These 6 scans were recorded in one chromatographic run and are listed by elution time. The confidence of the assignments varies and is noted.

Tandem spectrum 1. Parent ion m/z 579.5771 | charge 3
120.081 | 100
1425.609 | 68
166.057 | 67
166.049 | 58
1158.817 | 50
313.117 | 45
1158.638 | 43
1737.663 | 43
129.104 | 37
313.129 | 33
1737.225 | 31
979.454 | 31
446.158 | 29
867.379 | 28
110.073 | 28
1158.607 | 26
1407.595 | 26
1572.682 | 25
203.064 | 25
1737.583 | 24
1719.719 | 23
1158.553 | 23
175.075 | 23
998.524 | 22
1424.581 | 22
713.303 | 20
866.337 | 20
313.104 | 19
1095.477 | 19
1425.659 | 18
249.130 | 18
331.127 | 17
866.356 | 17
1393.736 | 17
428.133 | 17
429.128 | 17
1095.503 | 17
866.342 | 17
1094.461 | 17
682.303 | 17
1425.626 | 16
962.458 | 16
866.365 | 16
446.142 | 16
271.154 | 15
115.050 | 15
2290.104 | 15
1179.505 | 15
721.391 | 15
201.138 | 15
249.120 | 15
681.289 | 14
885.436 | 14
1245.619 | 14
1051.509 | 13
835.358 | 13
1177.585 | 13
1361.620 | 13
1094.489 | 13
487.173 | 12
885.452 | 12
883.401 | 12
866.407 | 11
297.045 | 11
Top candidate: DSQDLGQHGLEEDFM[Oxidation] [very high, 99%]
Modifications: oxidation on M15
Calculated monoisotopic mass: 1735.6995 Da
Mass error: +5.7 ppm
Intensity explained: 29%
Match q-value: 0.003
From protein: Serglycin (SRGN, P10124)
Position in protein: 143-157
Peak identities: [(110.073, "immonium H"), (120.081, "immonium F"), (166.057, "y1"), (175.075, "a2"), (203.064, "b2"), (249.120, "y2-CH4SO"), (313.117, "y2"), (331.127, "b3"), (428.133, "y3"), (429.128, "b4-NH3"), (446.158, "b4"), (1051.509, "b10"), (1407.595, "b13-NH3"), (1424.581, "b13")]

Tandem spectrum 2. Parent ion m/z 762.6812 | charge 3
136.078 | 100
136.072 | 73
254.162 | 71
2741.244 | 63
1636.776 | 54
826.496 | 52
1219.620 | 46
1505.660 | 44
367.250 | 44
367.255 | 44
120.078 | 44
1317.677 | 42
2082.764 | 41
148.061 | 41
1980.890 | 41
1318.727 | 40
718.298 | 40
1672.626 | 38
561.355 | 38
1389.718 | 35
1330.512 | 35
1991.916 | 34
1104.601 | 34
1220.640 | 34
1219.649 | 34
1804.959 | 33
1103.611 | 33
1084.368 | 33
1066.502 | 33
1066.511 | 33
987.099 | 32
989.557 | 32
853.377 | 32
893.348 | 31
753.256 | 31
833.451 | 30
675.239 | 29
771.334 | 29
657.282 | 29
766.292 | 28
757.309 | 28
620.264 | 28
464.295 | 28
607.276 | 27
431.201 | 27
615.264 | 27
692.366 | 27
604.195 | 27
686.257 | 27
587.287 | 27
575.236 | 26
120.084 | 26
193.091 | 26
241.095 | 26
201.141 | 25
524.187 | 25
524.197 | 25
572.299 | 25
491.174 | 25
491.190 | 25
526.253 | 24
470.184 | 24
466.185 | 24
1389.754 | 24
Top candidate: RPLPPPPAYDDVAQDEDDFE [very high, 99%]
Modifications: none
Calculated monoisotopic mass: 2285.0124 Da
Mass error: +4.1 ppm
Intensity explained: 28%
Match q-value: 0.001
From protein: Activated CDC42 kinase 1 (TNK2, Q07912)
Position in protein: 627-646
Peak identities: [(120.078, "immonium F"), (136.078, "immonium Y"), (148.061, "y1"), (254.162, "b2"), (367.250, "b3"), (464.295, "b4"), (561.355, "b5"), (826.496, "b8"), (989.557, "b9"), (1104.601, "b10"), (1219.620, "b11"), (1220.640, "b11 13C"), (1389.718, "b13"), (1991.916, "b18")]

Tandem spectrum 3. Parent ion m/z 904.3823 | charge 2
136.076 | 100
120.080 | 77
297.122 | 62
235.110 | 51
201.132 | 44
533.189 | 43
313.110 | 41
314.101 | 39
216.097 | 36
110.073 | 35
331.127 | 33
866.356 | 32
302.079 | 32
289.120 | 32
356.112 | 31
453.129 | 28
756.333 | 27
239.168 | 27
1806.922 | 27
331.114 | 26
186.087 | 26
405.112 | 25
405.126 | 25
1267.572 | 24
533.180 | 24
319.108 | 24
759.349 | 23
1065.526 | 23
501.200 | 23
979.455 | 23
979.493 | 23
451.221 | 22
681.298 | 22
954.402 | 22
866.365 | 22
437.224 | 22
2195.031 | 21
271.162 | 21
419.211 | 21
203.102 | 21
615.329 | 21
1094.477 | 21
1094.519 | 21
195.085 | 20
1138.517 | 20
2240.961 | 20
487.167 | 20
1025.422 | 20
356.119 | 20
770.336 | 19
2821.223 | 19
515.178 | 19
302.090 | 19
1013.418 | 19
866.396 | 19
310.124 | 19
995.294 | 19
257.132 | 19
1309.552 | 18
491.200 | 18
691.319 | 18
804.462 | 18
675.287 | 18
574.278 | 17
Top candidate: SDSQDLGQHGLEEDFM [moderate, 75%]; else SDQSDLGQHGLEEDFM [very low, 10%]
Peak identities for the first candidate: [(110.073, "immonium H"), (120.080, "immonium F"), (297.122, "y2"), (515.178, "b5-H2O"), (533.180, "b5"), (756.333, "b14(2+)"), (1025.422, "b10"), (1138.517, "b11"), (1267.572, "b12")]

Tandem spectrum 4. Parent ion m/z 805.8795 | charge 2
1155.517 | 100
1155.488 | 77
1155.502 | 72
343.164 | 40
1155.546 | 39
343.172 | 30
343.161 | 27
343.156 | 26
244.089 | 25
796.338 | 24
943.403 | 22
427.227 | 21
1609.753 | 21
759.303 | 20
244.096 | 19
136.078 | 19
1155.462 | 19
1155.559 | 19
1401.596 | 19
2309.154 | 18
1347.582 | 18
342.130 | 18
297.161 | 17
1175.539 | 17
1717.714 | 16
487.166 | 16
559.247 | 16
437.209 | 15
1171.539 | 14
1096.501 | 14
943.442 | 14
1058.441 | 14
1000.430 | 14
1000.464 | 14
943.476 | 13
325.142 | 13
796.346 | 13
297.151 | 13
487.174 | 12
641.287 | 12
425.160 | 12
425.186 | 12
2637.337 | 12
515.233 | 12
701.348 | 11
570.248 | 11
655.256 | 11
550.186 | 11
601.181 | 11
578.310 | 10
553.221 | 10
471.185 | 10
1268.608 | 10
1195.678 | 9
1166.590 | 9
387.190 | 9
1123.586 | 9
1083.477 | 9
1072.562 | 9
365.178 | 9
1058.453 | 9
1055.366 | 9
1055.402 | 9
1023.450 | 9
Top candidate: ENVIPDFPEDEGIH [very high, 99%]
Modifications: none
Calculated monoisotopic mass: 1609.7260 Da
Mass error: +11.4 ppm
Intensity explained: 19%
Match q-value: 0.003
From protein: B-cell receptor CD22 (CD22, P20273)
Position in protein: 808-821
Peak identities: [(244.096, "b2"), (325.142, "b3-H2O"), (343.161, "b3"), (437.209, "y4-H2O"), (570.248, "y5"), (796.346, "y7"), (943.403, "y8"), (1023.450, "b9-H2O"), (1058.441, "y9"), (1155.502, "y10"), (1268.608, "y11")]

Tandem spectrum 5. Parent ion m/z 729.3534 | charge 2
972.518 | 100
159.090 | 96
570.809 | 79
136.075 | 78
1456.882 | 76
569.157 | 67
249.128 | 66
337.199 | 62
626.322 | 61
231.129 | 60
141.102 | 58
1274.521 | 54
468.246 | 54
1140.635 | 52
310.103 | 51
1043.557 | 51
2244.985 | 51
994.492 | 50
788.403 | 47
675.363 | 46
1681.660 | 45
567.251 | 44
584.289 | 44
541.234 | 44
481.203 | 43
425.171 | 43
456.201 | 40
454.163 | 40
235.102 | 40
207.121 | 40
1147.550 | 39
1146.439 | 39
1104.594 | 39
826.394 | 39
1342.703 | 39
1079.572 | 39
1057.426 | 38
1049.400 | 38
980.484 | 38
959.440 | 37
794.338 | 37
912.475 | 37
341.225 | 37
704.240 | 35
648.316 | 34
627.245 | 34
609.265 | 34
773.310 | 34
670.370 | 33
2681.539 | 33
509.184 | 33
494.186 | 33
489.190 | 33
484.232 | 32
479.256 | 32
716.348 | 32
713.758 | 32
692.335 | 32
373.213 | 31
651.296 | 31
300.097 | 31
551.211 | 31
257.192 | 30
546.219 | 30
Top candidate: DSDPAAIIHDFEK [high, 90%]
Modifications: none
Calculated monoisotopic mass: 1456.6834 Da
Mass error: +6.0 ppm
Intensity explained: 13%
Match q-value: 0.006
From protein: Integral membrane protein 2A (ITM2A, O43736)
Position in protein: 135-147
Peak identities: [(570.809, "y10(2+)"), (788.403, "y6"), (972.518, "y8"), (1043.557, "y9"), (1140.635, "y10"), (1342.703, "y12")]

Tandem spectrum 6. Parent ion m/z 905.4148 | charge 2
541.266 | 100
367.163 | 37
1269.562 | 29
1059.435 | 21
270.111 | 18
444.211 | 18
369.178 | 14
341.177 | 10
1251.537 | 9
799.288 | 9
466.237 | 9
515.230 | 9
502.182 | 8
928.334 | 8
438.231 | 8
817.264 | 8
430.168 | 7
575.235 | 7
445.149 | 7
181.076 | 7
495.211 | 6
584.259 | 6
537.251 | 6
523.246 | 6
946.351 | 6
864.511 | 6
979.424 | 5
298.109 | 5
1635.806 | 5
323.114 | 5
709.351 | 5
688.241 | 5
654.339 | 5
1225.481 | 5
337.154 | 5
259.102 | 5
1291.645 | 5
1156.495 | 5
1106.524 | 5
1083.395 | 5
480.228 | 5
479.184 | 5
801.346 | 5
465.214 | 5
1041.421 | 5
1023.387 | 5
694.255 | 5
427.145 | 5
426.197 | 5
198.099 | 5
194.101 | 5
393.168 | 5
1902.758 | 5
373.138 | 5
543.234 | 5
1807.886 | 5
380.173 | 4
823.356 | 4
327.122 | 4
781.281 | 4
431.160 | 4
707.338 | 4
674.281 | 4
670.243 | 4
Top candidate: EEGEAGDEELPLPPGDVG [very high, 99%]
Modifications: none
Calculated monoisotopic mass: 1808.7952 Da
Mass error: +11.0 ppm
Intensity explained: 63%
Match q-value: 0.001
From protein: Phosphatidylinositol 4-kinase type 2-beta (PI4K2B, Q8TCG2)
Position in protein: 55-72
Peak identities: [(259.102, "b2"), (270.111, "PGD internal"), (298.109, "b3-H2O"), (367.163, "PPGD internal"), (369.178, "PGDV internal"), (373.138, "EAGD internal"), (426.197, "y5-H2O"), (427.145, "b4-H2O"), (444.211, "y5"), (445.149, "b4"), (466.237, "PPGDV internal"), (523.246, "y6-H2O"), (541.266, "y6"), (654.339, "y7"), (670.243, "b7-H2O"), (688.241, "b7"), (799.288, "b8-H2O"), (817.264, "b8"), (864.511, "y9"), (928.334, "b9-H2O"), (946.351, "b9"), (1041.421, "b10-H2O"), (1059.435, "b10"), (1156.495, "b11"), (1251.537, "b12-H2O"), (1269.562, "b12")]

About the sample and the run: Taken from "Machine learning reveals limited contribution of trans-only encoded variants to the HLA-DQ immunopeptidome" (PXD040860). The biological source of the sample is Homo sapiens. The sample: run type: fraction series; strain: IHW09023; material: HLA-homozygous B lymphoblastoid cells; medium: RPMI with 15% fetal bovine serum and sodium pyruvate; extract: HLA-DQ-bound peptides (SPVL3 antibody affinity eluate); fraction: RP-HPLC fraction 22. The peptides under study were measured in the absence of a protease digestion step. Instrument for these spectra: TripleTOF 5600.